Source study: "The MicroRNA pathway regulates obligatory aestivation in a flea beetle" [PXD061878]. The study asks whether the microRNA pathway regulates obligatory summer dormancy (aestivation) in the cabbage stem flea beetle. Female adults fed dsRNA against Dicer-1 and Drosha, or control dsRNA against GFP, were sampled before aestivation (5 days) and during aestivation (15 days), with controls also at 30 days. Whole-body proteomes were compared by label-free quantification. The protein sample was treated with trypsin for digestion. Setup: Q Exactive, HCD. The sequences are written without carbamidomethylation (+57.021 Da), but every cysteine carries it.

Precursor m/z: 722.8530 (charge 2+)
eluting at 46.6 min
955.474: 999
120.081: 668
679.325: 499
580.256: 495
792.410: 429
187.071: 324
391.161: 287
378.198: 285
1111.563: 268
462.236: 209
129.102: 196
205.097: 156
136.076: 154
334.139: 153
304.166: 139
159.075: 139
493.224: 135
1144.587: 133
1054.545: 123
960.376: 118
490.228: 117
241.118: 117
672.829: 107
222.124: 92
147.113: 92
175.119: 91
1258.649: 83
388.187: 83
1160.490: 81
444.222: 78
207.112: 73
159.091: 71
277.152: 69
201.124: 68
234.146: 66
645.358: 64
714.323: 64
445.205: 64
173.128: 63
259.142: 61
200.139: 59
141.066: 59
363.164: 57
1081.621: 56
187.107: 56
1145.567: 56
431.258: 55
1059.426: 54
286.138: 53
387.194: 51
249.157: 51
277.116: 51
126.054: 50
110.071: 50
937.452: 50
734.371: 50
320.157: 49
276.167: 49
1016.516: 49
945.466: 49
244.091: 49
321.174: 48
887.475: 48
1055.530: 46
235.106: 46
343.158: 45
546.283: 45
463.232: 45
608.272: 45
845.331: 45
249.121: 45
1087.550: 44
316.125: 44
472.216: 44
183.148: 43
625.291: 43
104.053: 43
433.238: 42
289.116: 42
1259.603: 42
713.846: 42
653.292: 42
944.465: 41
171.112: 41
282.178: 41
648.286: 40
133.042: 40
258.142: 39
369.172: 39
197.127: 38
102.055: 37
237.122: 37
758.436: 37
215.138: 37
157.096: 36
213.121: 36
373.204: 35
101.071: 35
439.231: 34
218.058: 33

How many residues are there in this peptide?
Residue count: 14.

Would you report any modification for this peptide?
The answer is no.

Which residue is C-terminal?
K, that is, lysine.

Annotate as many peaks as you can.
147.113 [y1 +K] | 234.146 [y2 +S] | 321.174 [y3 +S] | 378.198 [y4 +G] | 493.224 [y5 +D] | 580.256 [y6 +S] | 679.325 [y7 +V] | 792.410 [y8 +L] | 955.474 [y9 +Y] | 1054.545 [y10 +V] | 1111.563 [y11 +G] | 187.071 [b2 +GE] | 334.139 [b3 +F] | 391.161 [b4 +G] | 490.228 [b5 +V] | 653.292 [b6 +Y] | 129.102 [y1-18] | 316.125 [b3-18] | 472.216 [b5-18] | 159.075 [a2] | 363.164 [a4] | 462.236 [a5] | 713.846 [p-18^2] | 157.096 [internal GV] | 187.107 [internal VS] | 205.097 [internal FG] | 249.121 [internal EF-28] | 249.157 [internal YL-28] | 277.116 [internal EF] | 277.152 [internal YL] | 304.166 [internal FGV] | 102.055 [imm(E)] | 120.081 [imm(F)] | 136.076 [imm(Y)]

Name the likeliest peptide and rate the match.
GEFGVYLVSDGSSK
Chance of being right: 99%

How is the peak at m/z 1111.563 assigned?
At m/z 1111.563: y11, corresponding to the last 11 residues (GVYLVSDGSSK), charge 1+.

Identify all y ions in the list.
y1, y2, y3, y4, y5, y6, y7, y8, y9, y10 and y11.